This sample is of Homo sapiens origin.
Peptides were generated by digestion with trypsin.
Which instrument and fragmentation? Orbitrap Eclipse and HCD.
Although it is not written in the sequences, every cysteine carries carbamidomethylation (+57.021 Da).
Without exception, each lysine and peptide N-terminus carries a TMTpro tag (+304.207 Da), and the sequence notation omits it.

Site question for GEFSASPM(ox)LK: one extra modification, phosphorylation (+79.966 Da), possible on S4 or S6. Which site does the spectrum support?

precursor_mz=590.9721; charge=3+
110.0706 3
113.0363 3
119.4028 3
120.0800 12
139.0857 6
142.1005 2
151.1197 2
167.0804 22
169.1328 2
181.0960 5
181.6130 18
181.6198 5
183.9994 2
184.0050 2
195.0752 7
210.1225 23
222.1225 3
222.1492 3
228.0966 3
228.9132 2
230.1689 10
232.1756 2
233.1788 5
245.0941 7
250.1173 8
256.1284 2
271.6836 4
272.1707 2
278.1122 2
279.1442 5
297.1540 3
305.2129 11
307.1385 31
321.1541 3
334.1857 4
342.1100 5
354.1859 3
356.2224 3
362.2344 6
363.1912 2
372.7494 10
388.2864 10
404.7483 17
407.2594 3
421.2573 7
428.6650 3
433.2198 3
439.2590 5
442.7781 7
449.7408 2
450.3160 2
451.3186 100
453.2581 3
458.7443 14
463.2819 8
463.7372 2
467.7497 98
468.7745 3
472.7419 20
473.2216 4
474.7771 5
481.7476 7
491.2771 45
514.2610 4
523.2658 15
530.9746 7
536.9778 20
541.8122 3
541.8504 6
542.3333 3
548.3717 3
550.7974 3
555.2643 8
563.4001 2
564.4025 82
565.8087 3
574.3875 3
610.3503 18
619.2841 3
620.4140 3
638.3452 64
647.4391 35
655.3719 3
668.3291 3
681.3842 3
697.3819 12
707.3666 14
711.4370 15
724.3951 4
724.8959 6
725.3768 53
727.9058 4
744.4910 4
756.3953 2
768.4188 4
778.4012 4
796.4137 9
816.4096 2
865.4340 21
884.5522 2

The peptide is GEFSAS(ph)PM(ox)LK; the site is S6. b4 at 725.3768 and b5 at 796.4137 can be matched with the modification on S6, but not with it on S4.

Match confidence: confident
Annotated peaks: 120.0800 is imm(F); 245.0941 is int PM(ox); 305.2129 is cleaved tag; 356.2224 is y3^2; 362.2344 is b1; 372.7494 is y4-64^2; 404.7483 is y4^2; 439.2590 is y5-98^2; 451.3186 is y1; 463.2819 is a2; 474.7771 is y6-98^2; 491.2771 is b2; 564.4025 is y2; 610.3503 is a3; 638.3452 is b3; 647.4391 is y3-64; 697.3819 is a4; 707.3666 is b4-18; 711.4370 is y3; 725.3768 is b4; 744.4910 is y4-64; 768.4188 is a5; 778.4012 is b5-18; 796.4137 is b5; 865.4340 is b6-98